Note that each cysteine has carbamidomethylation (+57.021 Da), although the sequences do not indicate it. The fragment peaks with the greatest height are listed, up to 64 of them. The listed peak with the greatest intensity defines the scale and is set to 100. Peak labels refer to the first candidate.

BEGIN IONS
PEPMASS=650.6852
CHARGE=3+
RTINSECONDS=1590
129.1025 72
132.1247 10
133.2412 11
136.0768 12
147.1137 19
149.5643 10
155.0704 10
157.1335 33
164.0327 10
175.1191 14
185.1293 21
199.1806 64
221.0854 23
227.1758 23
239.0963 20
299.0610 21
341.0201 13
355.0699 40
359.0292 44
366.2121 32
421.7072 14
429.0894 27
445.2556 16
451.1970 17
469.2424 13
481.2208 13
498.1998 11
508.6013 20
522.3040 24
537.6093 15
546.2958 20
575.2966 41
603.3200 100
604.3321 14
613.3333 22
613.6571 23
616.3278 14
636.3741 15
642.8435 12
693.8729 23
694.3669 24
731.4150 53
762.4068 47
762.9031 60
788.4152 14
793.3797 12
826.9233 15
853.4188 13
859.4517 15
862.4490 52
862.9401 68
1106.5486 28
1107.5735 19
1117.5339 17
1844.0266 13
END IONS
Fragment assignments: y1 175.1191, y5 445.2556, y6 546.2958, y7 603.3200, y8 731.4150, y8^2 366.2121, y12^2 522.3040, y15^2 693.8729, y16^2 762.4068, y17^2 826.9233, y18^2 862.4490, y18^3 575.2966, b2 227.1758, b11 1106.5486, b14-NH3^2 694.3669, a2 199.1806, y16^2 iso1 762.9031
Sequence: LIAEHDLDAGAIKGTGVGGR
Match confidence: 99%
Lower-ranked matches: none
Modifications: none | Elemental formula: C83H140N26O28 | Theoretical neutral mass: 1949.0330 Da | Precursor mass error: +0.4 ppm | Matched intensity: 45% | Cleavages seen: 11 of 19 | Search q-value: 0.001 | Neutral mass: 1949.034 Da | Order taken from the database: D6-D8, A9-A11, G16-G19

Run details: Cleaved with trypsin. Instrument = LTQ Orbitrap Elite; fragmentation = HCD.